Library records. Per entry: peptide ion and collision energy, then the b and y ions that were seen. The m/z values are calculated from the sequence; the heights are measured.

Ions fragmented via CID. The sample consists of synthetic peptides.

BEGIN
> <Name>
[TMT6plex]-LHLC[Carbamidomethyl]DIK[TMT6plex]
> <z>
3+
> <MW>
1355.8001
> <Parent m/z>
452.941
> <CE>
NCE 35
Ion m/z  abundance [%]  ion
240.6602  10  b2^2+
297.2023  14  b3^2+
343.2543  13  b1
376.2757  85  y1
377.2176  47  b4^2+
382.7123  21  y4^2+
434.7310  100  b5^2+
439.2544  32  y5^2+
480.3132  95  b2
489.3598  53  y2
491.2731  16  b6^2+
507.7838  2  y6^2+
593.3973  39  b3
604.3867  78  y3
753.4279  1  b4
764.4174  27  y4
868.4548  4  b5
877.5015  1  y5
END

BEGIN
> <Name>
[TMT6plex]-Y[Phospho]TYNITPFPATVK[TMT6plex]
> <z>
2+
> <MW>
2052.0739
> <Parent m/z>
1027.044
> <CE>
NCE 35
Ion m/z  abundance [%]  ion
376.2757  20  y1
473.1999  7  b1
475.3441  6  y2
574.2476  5  b2
576.3918  11  y3
647.4290  3  y4
737.3109  8  b3
744.4817  59  y5
851.3538  26  b4
891.5501  7  y6
964.4379  56  b5
988.6029  100  y7
1065.4856  7  b6
1089.6505  51  y8
1202.7346  9  y9
1309.6067  31  b8
1316.7776  8  y10
1477.6967  6  b10
1479.8409  4  y11
1580.8885  5  y12
1677.8127  2  b12
END

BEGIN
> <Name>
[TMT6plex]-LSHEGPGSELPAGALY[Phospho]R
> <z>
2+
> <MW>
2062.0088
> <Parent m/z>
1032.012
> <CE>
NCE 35
Ion m/z  abundance [%]  ion
343.2543  13  b1
418.1486  5  y2
430.2863  14  b2
531.2327  12  y3
535.2575  2  y9^2+
562.2827  3  b9^2+
567.3452  33  b3
578.7736  2  y10^2+
602.2698  10  y4
607.2843  1  y11^2+
618.8247  4  b10^2+
655.8107  1  y12^2+
659.2913  20  y5
667.3511  3  b11^2+
684.3214  5  y13^2+
696.3878  66  b4
702.8697  3  b12^2+
730.3284  14  y6
731.3804  7  b13^2+
748.8427  9  y14^2+
753.4092  34  b5
766.8990  6  b14^2+
817.3721  6  y15^2+
823.4410  10  b15^2+
827.3811  100  y7
850.4620  4  b6
860.8882  25  y16^2+
907.4835  14  b7
940.4652  48  y8
944.9558  12  b16^2+
994.5155  14  b8
1069.5078  4  y9
1123.5581  43  b9
1156.5398  19  y10
1213.5613  20  y11
1236.6422  75  b10
1310.6140  28  y12
1333.6949  6  b11
1367.6355  48  y13
1404.7321  13  b12
1461.7535  8  b13
1496.6781  5  y14
1532.7906  15  b14
1633.7371  8  y15
1645.8748  7  b15
1720.7690  11  y16
1888.9044  11  b16
END